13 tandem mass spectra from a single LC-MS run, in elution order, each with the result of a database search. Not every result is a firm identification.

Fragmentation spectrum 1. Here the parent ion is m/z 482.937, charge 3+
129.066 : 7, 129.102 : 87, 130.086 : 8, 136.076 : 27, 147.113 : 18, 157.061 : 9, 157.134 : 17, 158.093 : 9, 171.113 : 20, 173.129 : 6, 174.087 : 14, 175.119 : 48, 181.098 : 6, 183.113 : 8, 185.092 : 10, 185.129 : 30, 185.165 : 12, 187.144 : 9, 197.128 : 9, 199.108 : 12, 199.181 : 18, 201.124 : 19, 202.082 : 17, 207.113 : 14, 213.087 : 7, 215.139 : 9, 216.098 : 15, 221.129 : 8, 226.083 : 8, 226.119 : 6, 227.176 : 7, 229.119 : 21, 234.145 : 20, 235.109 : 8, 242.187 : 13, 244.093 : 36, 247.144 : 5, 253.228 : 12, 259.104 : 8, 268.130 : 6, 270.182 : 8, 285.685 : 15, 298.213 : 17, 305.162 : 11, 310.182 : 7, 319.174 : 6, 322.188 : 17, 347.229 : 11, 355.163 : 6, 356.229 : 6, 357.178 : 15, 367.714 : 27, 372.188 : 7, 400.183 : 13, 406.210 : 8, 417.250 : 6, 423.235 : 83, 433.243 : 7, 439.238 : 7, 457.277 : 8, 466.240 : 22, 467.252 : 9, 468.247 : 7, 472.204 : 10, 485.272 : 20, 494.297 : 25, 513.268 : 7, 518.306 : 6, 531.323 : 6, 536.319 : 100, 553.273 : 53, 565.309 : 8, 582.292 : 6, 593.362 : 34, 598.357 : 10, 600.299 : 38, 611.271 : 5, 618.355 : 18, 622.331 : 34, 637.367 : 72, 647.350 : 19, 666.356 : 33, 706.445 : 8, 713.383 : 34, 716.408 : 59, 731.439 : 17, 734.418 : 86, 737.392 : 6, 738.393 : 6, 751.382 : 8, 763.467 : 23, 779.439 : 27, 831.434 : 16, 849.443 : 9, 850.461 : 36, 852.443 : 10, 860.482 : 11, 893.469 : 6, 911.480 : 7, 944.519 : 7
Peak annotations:
mz,ion
158.093,y1-NH3
175.119,y1
242.187,b2
305.162,y2-NH3
310.182,y5-H2O^2
322.188,y2
356.229,b3
367.714,y6^2
372.188,internal KNE
406.210,y3-NH3
423.235,y3
457.277,a4
468.247,b4-NH3
472.204,internal NEVD[Methyl]
485.272,b4
518.306,y4-H2O
536.319,y4
637.367,y5
713.383,b6
716.408,y6-H2O
734.418,y6
893.469,b8-H2O
911.480,b8
944.519,y8-H2O
Top candidate: IKNEVD[Methyl]PTLTFR, toss-up, 45%; alternatively IKNE[Methyl]VDPTLTFR, long shot, 10%
The site of the modification is ambiguous.

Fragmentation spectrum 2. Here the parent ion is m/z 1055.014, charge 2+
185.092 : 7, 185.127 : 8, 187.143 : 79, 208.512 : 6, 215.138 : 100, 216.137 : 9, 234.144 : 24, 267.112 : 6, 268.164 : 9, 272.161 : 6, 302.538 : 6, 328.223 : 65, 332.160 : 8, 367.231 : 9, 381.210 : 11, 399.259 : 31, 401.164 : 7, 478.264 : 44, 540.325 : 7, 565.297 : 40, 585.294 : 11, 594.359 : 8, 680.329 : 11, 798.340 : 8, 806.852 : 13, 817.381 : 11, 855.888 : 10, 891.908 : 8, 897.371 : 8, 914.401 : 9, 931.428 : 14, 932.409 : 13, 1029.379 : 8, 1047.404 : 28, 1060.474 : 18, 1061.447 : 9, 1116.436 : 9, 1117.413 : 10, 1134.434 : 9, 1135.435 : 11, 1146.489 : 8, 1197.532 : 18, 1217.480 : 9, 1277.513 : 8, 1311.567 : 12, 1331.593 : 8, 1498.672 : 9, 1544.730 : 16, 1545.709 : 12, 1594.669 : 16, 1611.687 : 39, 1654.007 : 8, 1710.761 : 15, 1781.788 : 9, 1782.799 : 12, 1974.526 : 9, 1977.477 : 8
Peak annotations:
mz,ion
185.092,internal SP
185.127,internal LA
187.143,a2
215.138,b2
216.137,y2-H2O
234.144,y2
328.223,b3
332.160,internal SPF
381.210,y3
399.259,b4
478.264,y4
565.297,y5
594.359,b7-H2O
680.329,y6
817.381,y7
855.888,y15^2
914.401,y8-NH3
931.428,y8
1060.474,y9
1197.532,y10
1311.567,y11
1544.730,b14
1594.669,y14-NH3
1611.687,y14
1710.761,y15
1781.788,y16
1782.799,y16 iso1
Top candidate: TLLAVGGWNHENHN[Deamidated]SPFSK, near certain, 99%
Modified residues: deamidation on N14
Explained intensity: 70%
Residues whose order the peaks leave open: T1-L2, G6-W8, S18-K19

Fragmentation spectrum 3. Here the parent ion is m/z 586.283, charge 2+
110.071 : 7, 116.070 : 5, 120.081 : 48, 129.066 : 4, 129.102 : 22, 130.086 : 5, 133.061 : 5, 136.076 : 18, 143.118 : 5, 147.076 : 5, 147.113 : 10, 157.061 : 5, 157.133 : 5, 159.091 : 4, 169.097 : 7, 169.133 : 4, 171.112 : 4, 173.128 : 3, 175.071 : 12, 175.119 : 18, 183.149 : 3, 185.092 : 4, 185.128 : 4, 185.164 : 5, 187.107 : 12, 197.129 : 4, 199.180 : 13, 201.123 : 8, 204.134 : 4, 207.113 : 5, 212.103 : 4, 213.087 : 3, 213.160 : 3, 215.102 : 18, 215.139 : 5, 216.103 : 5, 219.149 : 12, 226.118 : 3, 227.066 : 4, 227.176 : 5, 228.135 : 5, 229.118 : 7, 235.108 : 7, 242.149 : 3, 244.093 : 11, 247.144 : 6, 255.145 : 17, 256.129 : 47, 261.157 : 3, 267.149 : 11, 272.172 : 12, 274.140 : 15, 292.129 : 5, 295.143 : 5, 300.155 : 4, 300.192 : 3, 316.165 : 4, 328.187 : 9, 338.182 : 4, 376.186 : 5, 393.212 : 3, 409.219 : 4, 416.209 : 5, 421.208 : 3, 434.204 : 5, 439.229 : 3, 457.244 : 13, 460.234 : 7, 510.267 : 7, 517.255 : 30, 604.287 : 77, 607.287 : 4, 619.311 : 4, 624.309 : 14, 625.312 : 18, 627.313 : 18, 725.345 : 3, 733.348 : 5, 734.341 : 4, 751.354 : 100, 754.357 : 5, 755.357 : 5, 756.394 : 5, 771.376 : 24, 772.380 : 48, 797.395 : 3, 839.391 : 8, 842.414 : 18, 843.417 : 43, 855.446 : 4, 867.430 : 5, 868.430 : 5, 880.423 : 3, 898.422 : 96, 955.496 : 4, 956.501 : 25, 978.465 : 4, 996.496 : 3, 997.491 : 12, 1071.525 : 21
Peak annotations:
mz,ion
120.081,imm(F)
147.076,a2
157.061,b2-H2O
169.097,internal SV-H2O
175.071,b2
175.119,y1
187.107,internal SV
207.113,internal FS-CO
219.149,internal VF-CO
235.108,internal FS
247.144,internal VF
255.145,y2-NH3
256.129,b3-H2O
267.149,internal FF-CO
272.172,y2
274.140,b3
292.129,internal FSG
295.143,internal FF
393.212,a4
421.208,b4
460.234,y4
517.255,y5
604.287,y6
733.348,y7-H2O
751.354,y7
898.422,y8
997.491,y9
Top candidate: SSVFFSGGMPR, near certain, 99%
Modified residues: none
Explained intensity: 50%
Residues whose order the peaks leave open: G8-M9

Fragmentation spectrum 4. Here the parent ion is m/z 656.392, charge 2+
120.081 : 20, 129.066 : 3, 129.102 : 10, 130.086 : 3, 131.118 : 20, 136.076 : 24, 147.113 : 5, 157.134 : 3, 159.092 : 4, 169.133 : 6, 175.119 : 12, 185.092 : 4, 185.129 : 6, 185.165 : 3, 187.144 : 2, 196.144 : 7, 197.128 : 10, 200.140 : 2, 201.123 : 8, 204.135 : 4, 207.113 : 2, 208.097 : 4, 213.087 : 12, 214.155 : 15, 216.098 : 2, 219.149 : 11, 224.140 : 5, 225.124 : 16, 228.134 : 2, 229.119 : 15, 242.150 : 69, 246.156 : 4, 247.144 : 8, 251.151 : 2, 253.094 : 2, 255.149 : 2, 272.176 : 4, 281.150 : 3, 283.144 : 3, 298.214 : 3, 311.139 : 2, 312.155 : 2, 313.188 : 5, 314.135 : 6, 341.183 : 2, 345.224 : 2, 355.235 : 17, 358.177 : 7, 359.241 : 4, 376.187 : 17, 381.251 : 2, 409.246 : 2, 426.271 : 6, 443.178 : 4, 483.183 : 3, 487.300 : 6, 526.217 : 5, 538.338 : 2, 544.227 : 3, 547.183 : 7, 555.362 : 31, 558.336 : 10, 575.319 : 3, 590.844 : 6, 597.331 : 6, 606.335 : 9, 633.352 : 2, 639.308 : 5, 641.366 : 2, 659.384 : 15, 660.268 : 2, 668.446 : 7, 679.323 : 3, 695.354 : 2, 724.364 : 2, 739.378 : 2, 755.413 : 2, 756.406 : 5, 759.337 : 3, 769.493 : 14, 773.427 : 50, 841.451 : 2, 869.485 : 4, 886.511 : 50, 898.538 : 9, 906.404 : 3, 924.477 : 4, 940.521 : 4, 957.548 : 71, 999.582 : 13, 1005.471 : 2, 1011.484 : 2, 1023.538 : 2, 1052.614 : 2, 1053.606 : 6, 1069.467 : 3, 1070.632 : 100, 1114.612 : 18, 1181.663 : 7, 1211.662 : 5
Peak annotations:
mz,ion
157.134,internal LA-CO
185.129,internal LA
200.140,internal LN-CO
214.155,a2
216.098,internal NT
224.140,b2-H2O
225.124,b2-NH3
228.134,internal LN
242.150,b2
246.156,y2
298.214,internal LAL
313.188,internal QLA
355.235,b3
359.241,y3
409.246,b4-NH3
426.271,b4
487.300,y4
558.336,y5
590.844,y11-H2O^2
659.384,y6
755.413,y7-H2O
756.406,y7-NH3
773.427,y7
869.485,y8-NH3
886.511,y8
940.521,y9-NH3
957.548,y9
1052.614,y10-H2O
1053.606,y10-NH3
1070.632,y10
1181.663,y11-NH3
Top candidate: LQLALNTAQLGR[Methyl], toss-up, 50%

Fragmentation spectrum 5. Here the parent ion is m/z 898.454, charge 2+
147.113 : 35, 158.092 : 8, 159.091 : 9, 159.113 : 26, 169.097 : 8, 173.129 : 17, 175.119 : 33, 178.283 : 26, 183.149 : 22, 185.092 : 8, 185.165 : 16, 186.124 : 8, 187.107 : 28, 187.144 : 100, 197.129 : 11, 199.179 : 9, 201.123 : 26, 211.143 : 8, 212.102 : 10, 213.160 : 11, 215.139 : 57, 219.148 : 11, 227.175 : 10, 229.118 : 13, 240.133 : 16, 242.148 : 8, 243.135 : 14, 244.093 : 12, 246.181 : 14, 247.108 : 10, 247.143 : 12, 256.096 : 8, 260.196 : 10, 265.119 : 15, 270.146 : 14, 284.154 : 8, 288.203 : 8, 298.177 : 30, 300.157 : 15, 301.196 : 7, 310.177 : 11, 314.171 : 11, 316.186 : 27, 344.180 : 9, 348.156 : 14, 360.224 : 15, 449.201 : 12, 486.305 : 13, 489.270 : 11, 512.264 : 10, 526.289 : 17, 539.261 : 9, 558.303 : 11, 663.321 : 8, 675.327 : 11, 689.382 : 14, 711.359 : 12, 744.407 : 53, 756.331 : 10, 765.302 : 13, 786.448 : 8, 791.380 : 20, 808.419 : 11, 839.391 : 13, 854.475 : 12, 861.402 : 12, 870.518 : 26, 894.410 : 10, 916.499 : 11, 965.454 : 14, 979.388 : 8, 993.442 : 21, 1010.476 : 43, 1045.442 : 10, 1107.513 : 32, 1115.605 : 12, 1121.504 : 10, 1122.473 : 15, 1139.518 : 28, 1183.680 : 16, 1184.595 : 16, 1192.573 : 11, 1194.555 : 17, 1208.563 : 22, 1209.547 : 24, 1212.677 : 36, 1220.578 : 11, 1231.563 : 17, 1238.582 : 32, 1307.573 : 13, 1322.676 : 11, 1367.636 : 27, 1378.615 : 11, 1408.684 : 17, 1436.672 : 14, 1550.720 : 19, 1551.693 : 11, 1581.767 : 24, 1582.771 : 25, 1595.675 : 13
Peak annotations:
mz,ion
147.113,y1
187.144,a2
197.129,b2-H2O
215.139,b2
246.181,y2
298.177,b3-H2O
316.186,b3
344.180,internal TLE
360.224,y3
489.270,y4
689.382,y6
791.380,y14^2
993.442,y9-NH3
1010.476,y9
1107.513,b10
1121.504,y10-H2O
1139.518,y10
1194.555,b11
1220.578,y11-H2O
1238.582,y11
1367.636,y12
1408.684,a13
1436.672,b13
1550.720,b14
1581.767,y14
1582.771,y14 iso1
Top candidate: TITLEVEPSDSIENVK with a sodium ion in place of a proton (+21.982 Da) (unlocalised), very likely, 90%

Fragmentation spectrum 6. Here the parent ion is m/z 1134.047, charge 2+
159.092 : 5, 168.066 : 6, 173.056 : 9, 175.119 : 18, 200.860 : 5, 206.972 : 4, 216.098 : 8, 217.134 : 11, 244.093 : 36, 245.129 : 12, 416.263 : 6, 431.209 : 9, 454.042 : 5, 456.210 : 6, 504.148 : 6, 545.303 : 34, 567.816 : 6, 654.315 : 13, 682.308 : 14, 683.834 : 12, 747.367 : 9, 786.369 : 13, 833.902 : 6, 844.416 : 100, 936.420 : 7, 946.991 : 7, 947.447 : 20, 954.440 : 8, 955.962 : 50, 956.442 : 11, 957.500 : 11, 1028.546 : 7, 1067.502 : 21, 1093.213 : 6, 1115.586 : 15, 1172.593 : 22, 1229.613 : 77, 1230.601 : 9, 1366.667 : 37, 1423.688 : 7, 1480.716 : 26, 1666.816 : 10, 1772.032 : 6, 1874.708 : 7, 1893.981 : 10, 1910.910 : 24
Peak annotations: no ion series assigned
Top candidate: no reliable match

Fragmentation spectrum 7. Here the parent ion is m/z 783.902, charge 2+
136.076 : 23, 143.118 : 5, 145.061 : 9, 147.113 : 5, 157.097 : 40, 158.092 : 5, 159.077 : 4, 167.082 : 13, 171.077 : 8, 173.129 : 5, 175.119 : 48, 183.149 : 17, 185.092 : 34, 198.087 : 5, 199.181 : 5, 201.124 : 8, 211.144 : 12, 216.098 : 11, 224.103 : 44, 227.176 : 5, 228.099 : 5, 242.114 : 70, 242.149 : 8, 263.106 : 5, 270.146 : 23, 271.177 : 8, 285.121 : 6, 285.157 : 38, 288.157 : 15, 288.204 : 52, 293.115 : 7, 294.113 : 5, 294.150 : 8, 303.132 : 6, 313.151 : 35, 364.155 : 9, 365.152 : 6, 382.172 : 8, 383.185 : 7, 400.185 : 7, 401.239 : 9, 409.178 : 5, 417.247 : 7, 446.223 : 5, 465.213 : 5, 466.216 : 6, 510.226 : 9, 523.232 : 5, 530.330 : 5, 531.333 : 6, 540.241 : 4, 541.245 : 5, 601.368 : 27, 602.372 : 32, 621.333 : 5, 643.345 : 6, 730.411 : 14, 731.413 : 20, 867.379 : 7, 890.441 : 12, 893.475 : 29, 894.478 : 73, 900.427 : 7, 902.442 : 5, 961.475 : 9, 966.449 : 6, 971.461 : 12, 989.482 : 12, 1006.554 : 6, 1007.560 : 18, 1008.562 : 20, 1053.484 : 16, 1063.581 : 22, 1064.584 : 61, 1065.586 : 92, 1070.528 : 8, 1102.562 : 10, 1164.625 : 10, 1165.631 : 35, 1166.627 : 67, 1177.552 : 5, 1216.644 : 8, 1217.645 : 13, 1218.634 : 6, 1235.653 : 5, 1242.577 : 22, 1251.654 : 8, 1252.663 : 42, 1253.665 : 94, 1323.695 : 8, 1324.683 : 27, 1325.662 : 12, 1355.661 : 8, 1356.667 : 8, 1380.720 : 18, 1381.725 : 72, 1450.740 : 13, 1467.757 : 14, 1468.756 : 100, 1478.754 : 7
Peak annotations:
mz,ion
147.113,y1
270.146,b3-H2O
288.157,b3
294.150,y2
401.239,b4
409.178,y3
446.223,y4-CH4SO
510.226,y4
867.379,y7
966.449,y8
989.482,y9-CH4SO
1053.484,y9
1102.562,y10-CH4SO
Top candidate: SSLLLSVEEVTN[Deamidated]M[Oxidation]K, very likely, 85%
Modified residues: deamidation on N12 and oxidation on M13
Explained intensity: 7%
Residues whose order the peaks leave open: S1-L3, E8-V10

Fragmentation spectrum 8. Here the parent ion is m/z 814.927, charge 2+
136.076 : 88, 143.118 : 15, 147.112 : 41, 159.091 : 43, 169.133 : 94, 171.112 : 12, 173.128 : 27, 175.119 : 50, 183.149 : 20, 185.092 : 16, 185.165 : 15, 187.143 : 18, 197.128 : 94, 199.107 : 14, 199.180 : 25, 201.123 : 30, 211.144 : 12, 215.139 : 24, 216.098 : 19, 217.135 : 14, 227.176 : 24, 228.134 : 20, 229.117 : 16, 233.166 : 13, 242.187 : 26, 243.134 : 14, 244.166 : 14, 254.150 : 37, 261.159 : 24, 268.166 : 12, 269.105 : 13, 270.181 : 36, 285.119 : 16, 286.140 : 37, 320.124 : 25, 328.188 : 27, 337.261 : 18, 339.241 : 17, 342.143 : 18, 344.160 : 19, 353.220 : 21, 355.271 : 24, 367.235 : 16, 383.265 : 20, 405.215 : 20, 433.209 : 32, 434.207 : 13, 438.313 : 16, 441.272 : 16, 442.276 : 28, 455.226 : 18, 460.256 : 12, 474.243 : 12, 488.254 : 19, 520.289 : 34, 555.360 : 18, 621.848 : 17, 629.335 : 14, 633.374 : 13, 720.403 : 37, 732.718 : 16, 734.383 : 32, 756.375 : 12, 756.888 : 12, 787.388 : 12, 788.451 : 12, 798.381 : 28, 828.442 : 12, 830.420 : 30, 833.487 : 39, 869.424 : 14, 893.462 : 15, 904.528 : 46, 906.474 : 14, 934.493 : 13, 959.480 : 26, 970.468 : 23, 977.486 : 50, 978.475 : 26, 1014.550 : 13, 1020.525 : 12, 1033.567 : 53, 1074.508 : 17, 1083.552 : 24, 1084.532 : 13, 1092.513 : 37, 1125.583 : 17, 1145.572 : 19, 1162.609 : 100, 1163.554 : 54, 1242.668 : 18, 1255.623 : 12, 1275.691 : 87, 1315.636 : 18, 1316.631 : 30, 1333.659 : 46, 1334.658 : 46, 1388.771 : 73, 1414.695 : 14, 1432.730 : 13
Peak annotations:
mz,ion
143.118,a2
171.112,b2
285.119,y2
286.140,b3
342.143,y3
405.215,a4
433.209,b4
455.226,y4
734.383,y7-CH4SO
798.381,y7
869.424,y8
906.474,y9-CH4SO
970.468,y9
1083.552,y10
Top candidate: IGDFILTAPM[Oxidation]VLGHE, very likely, 90%
Modified residues: oxidation on M10
Explained intensity: 12%
Residues whose order the peaks leave open: I1-G2, P9-V11, H14-E15

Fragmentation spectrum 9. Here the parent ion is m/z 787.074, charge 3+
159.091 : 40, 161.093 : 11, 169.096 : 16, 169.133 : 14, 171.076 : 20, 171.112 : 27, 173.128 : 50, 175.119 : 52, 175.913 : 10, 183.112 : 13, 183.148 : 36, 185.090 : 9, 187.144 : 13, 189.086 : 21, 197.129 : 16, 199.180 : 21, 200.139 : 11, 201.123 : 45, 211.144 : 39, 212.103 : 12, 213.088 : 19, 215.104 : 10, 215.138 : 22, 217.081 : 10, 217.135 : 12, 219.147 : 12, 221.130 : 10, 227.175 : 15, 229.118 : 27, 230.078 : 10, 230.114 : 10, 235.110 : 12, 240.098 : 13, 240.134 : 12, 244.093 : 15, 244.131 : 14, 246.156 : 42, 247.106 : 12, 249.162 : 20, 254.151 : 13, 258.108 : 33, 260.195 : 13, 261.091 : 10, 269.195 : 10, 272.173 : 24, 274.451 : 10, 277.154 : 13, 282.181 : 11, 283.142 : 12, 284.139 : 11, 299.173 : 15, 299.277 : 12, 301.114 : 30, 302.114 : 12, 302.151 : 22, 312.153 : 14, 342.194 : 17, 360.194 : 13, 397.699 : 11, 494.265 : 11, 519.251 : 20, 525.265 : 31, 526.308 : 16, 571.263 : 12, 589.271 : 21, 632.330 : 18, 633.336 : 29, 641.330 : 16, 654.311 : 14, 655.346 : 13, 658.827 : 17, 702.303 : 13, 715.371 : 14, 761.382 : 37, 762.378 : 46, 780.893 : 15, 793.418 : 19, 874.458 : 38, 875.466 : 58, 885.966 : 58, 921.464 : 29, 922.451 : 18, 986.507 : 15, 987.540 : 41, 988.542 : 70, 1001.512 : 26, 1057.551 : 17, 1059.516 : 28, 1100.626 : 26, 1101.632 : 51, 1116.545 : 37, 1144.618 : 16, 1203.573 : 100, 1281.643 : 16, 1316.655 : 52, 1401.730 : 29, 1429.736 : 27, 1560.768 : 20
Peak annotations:
mz,ion
161.093,a2
171.076,b2-H2O
175.119,y1
189.086,b2
258.108,b3-H2O
282.181,internal API
571.263,b6-H2O
589.271,b6
658.827,y12^2
715.371,y13^2
780.893,y14^2
885.966,y16^2
1203.573,y11
1316.655,y12
1429.736,y13
1560.768,y14
Top candidate: TSSLEAPIMLLGGHE[Methyl]GEIFTSR, long shot, 20%; alternatively TSSLEAPIMLLGGHEGE[Methyl]IFTSR, long shot, 20%
The site of the modification is ambiguous.

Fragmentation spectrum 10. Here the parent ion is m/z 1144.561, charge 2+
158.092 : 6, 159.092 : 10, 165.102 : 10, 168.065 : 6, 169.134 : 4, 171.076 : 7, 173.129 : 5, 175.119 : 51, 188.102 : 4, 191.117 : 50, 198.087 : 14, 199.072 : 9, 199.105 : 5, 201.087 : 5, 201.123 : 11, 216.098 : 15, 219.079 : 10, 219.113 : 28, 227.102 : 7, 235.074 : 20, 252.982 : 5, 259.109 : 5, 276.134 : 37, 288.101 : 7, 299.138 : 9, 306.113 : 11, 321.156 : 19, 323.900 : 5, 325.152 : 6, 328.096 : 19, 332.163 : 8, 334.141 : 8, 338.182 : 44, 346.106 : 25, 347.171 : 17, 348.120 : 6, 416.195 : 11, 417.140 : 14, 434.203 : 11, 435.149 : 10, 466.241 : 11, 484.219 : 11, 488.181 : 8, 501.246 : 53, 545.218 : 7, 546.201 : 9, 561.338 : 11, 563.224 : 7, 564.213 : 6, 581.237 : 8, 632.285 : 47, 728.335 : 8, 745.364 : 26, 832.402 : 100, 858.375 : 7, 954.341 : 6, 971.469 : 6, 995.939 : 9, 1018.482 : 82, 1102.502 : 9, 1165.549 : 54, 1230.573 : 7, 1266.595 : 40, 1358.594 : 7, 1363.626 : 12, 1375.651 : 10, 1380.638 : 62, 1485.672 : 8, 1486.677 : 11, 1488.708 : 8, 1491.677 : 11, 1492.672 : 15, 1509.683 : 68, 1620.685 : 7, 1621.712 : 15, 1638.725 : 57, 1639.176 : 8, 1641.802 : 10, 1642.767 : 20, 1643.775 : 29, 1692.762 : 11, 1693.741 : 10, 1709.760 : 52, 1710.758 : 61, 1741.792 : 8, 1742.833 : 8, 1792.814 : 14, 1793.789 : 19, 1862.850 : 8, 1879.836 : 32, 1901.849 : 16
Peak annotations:
mz,ion
158.092,y1-NH3
175.119,y1
191.117,a2
219.113,b2
321.156,y2-NH3
338.182,y2
416.195,b4-H2O
434.203,b4
466.241,y3
728.335,y5
1358.594,y10
1486.677,y11
1642.767,y13
1643.775,y13 iso1
Top candidate: FANTLVGVQQEMLEFN[Deamidated]QYR, very likely, 90%
Modified residues: deamidation on N16
Explained intensity: 18%
Residues whose order the peaks leave open: F1-A2, N3-T4, L5-V6, G7-V8, Q10-E14, F15-N16

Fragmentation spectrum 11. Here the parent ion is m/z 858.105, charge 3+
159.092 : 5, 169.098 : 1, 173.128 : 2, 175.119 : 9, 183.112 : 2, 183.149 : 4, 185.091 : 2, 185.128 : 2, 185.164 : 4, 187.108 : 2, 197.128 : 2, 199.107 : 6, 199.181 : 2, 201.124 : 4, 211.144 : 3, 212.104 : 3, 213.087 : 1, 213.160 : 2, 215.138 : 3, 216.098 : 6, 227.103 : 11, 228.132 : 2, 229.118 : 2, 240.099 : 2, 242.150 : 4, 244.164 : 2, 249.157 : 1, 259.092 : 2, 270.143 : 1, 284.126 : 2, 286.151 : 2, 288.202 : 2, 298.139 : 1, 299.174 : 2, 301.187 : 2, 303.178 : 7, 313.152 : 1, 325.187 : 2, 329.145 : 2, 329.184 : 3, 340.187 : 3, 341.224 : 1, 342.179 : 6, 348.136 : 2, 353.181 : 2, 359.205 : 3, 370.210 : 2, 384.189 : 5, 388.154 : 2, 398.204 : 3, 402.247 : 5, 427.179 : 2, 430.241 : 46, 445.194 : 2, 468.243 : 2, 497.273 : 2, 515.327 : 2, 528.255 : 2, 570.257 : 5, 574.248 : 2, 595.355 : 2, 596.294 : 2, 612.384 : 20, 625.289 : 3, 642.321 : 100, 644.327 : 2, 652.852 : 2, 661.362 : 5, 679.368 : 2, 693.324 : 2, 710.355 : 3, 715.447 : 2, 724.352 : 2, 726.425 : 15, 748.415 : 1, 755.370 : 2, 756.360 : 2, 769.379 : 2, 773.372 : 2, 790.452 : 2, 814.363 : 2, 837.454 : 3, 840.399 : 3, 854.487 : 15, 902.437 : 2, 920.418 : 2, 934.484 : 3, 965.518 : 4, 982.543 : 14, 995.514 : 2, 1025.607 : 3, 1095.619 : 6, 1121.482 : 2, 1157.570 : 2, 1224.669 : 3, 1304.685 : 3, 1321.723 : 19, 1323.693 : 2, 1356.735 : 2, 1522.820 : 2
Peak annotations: no ion series assigned
Top candidate: no confident match

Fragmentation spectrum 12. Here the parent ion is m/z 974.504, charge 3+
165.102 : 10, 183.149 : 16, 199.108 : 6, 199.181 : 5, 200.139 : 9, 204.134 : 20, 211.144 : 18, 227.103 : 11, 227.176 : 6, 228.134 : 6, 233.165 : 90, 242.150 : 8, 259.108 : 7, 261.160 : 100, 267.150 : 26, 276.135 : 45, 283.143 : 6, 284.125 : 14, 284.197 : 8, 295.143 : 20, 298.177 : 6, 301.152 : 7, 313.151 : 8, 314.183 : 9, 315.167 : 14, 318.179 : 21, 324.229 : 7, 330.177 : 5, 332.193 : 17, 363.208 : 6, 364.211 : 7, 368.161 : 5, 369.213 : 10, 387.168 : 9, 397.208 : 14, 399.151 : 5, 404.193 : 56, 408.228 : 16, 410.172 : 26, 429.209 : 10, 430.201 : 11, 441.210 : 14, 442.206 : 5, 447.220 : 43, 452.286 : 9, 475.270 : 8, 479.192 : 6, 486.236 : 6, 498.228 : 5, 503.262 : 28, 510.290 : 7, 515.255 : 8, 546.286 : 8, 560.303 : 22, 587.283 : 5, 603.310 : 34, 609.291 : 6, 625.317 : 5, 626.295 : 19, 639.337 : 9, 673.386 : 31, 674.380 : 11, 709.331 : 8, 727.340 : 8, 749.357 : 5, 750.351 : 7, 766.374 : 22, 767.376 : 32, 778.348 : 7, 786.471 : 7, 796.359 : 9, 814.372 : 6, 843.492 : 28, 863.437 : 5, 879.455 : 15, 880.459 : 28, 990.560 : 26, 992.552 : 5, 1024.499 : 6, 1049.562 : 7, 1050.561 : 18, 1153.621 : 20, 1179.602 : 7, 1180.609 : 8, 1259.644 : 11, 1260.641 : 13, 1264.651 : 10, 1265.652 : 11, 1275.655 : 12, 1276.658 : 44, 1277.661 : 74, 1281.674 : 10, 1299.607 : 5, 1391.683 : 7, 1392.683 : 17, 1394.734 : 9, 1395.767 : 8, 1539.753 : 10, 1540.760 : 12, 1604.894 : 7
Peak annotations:
mz,ion
204.134,y2
259.108,b2-NH3
276.135,b2
284.197,internal GIL
298.177,internal SPL
313.151,internal PSQ
314.183,y3-H2O
315.167,y3-NH3
318.179,internal FGI
324.229,internal PLL
332.193,y3
368.161,internal YFG
387.168,b3-NH3
404.193,b3
429.209,y4-H2O
447.220,y4
452.286,internal PLLQ
486.236,b4-NH3
503.262,b4
560.303,y5
673.386,y6
786.471,y7
843.492,y8
990.560,y9
1153.621,y10
1264.651,y11-NH3
1265.652,y11-NH3 iso1
1281.674,y11
1299.607,b12-H2O
1604.894,y14
Top candidate: FQQVPSQQ[Deamidated]GQTSPLLQYFGILLDQGK, long shot, 30%; alternatively FQQVPSQQGQ[Deamidated]TSPLLQYFGILLDQGK, long shot, 30%; alternatively FQQVPSQ[Deamidated]QGQTSPLLQYFGILLDQGK, long shot, 25%
The site of the modification is ambiguous.

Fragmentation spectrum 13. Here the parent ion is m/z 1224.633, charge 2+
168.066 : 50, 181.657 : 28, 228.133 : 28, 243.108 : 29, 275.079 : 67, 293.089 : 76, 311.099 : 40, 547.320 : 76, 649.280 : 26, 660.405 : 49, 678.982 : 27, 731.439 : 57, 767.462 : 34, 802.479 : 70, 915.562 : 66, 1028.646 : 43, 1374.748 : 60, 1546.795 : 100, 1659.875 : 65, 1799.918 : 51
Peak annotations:
mz,ion
228.133,internal IN
243.108,internal NQ
547.320,y5
660.405,y6
731.439,y7
802.479,y8
915.562,y9
1028.646,y10
1374.748,y12
1546.795,y14
1659.875,y15
Top candidate: LDINQGM[Oxidation]LGDC[Carbamidomethyl]WLLAAIASLTR as its M+1 isotope, very likely, 90%
Modified residues: oxidation on M7 and carbamidomethylation on C11
Explained intensity: 62%
Residues whose order the peaks leave open: L1-M7, G9-D10, C11-W12, A18-R22

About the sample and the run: Sample details: organism: Meandrina meandrites; material: coral nubbin (tissue with skeleton). Peptides were generated by digestion with trypsin. What were the spectra measured on? Orbitrap Fusion Lumos.